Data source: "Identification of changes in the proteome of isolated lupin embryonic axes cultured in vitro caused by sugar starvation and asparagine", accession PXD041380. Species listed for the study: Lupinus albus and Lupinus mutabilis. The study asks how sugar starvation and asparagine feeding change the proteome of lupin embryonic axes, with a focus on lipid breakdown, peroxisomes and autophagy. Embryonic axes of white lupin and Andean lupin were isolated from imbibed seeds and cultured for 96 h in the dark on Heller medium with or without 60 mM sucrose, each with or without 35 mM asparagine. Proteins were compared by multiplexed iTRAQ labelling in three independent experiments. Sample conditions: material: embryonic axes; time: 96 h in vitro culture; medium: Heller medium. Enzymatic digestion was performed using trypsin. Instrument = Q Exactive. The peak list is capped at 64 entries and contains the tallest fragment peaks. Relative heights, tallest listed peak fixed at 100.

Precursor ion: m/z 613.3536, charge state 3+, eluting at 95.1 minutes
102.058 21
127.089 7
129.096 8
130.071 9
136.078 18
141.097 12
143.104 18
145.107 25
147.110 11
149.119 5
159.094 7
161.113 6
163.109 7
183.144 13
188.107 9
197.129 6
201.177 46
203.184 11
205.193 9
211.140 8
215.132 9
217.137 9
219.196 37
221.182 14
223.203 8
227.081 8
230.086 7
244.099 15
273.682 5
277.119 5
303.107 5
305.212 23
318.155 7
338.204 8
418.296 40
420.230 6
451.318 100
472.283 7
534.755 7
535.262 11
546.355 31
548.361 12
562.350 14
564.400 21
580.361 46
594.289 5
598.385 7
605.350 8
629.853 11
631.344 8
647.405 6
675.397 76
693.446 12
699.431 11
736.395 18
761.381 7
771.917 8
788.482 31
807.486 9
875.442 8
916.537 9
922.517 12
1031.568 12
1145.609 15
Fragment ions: 451.318 y1 +K(itraq8), 580.361 y2 +E, 693.446 y3 +L, 807.486 y4 +N, 922.517 y5 +D, 418.296 b1 +(itraq8)-L, 546.355 b2 +Q, 675.397 b3 +E, 788.482 b4 +I, 916.537 b5 +Q, 1031.568 b6 +D, 1145.609 b7 +N, 562.350 y2-H2O, 647.405 a3, 305.212 whole tag
What it could be:
1. (itraq8)-LQEIQDNLEK(itraq8) [99%]
Mass error: -0.9 ppm
Share of listed intensity explained: 44%
Cleavages seen: 9 of 9
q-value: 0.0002
Measured neutral mass: 1837.039 Da
Order not fixed by the main ion series: none